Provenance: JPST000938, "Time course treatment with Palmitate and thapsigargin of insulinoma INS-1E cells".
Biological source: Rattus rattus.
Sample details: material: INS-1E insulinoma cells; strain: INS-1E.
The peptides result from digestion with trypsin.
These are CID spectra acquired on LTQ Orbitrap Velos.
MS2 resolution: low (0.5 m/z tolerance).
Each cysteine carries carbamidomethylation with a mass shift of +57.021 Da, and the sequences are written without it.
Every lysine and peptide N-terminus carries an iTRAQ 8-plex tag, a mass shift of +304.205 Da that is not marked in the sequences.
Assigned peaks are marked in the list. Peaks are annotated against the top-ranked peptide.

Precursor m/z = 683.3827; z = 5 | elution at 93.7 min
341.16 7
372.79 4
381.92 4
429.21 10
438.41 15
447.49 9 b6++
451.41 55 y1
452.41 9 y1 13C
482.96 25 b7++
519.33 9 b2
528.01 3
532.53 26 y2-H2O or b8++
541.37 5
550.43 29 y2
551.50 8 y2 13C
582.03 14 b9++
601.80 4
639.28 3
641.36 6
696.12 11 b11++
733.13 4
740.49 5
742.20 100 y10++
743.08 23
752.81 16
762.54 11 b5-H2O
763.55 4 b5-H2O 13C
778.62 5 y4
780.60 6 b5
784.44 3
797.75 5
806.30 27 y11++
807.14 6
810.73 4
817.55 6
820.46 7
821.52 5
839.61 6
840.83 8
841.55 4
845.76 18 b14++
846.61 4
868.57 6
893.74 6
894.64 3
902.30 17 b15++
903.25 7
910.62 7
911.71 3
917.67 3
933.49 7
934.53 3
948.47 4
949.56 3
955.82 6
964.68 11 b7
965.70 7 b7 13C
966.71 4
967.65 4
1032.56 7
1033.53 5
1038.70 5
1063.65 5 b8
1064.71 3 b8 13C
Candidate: TISSSLAVVDLIDAIQPGCINYDLVK
How sure: strong, 90%
Formula: C138[13C]14H254N36[15N]2O47S | Calculated monoisotopic mass: 3411.8785 Da | Mass error: -0.4 ppm | Explained intensity: 62% | Source protein: Plastin-3 (Pls3, Q63598) | Location: 548-573